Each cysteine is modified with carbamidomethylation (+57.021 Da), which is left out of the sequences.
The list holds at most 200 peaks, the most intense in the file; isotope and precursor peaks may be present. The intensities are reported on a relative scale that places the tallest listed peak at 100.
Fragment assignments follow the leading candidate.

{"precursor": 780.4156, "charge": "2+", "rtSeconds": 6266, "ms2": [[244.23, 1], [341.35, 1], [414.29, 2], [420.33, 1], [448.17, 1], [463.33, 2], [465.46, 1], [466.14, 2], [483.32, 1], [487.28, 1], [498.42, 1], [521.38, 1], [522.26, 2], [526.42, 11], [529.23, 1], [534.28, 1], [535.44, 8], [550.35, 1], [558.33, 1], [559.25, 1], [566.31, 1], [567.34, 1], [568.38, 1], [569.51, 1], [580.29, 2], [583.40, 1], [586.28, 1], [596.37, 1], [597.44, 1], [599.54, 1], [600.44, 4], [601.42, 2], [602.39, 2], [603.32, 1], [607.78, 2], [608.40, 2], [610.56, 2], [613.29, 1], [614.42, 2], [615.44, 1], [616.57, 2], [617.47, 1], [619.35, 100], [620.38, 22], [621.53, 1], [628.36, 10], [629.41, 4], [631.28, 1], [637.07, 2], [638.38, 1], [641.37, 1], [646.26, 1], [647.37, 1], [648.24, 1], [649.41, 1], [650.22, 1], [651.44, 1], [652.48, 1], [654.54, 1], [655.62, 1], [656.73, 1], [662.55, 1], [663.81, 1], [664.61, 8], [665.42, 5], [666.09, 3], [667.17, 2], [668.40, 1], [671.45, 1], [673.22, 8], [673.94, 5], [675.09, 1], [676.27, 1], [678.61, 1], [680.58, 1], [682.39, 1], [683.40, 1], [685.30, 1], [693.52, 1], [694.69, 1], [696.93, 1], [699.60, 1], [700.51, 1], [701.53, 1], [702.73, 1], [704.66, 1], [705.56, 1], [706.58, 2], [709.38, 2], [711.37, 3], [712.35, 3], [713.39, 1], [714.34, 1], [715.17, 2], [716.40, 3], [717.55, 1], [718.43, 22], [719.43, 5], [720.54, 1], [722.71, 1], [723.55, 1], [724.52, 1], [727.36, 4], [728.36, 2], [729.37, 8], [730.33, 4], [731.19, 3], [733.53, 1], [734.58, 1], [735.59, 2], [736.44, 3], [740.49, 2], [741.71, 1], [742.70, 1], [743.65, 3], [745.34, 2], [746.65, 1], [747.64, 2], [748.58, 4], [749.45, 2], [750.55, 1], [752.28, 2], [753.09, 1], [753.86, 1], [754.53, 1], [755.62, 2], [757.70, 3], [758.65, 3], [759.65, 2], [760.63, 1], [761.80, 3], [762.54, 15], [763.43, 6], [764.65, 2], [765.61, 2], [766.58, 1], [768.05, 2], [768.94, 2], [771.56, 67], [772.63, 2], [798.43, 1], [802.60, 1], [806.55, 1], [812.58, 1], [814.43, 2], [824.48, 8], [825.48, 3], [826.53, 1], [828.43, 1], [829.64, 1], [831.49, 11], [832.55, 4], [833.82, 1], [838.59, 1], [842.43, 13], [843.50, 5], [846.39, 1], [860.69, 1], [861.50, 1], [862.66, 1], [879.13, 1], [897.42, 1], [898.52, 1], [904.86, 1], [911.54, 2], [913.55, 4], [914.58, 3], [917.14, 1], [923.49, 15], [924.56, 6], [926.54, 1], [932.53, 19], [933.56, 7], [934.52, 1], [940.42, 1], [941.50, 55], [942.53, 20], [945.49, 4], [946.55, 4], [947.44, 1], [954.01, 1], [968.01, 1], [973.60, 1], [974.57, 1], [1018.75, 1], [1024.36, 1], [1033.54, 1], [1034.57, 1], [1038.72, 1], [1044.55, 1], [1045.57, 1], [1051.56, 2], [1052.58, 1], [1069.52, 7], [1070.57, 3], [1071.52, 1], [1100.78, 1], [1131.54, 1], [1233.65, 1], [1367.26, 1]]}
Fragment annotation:
- y4, 522.26
- y5 +P, 619.35
- y6 +V, 718.43
- y7 +L, 831.49
- y8 +T, 932.53
- y9 +H, 1069.52
- y9++, 535.44
- b5, 628.36
- b6 +T, 729.37
- b7 +L, 842.43
- b8 +V, 941.50
- y9-H2O++, 526.42
- b6-H2O, 711.37
- b7-H2O, 824.48
- b8-H2O, 923.49
- a8, 913.55
- p-H2O++, 771.56
- y5 13C, 620.38
- b5 13C, 629.41
- y6 13C, 719.43
- b6 13C, 730.33
- b7-H2O 13C, 825.48
- y7 13C, 832.55
- b7 13C, 843.50
- b8-H2O 13C, 924.56
- y8 13C, 933.56
- b8 13C, 942.53
- y9 13C, 1070.57
Peptide: VDLYHTLVPPSYR
Match confidence: 0.99
Precursor mass error: +1.5 ppm
Intensity explained: 62%
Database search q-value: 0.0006
Neutral mass: 1558.817 Da
Order not fixed by the main ion series: V1-Y4, P10-R13

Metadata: Species sampled: Magallana gigas. Recorded for this sample: material: gill mitochondria; extract: phosphoprotein-enriched mitochondrial proteins. Proteins were subjected to digestion with trypsin. Precursors were fragmented using CID. Expect fragment mass errors of up to 0.5 m/z.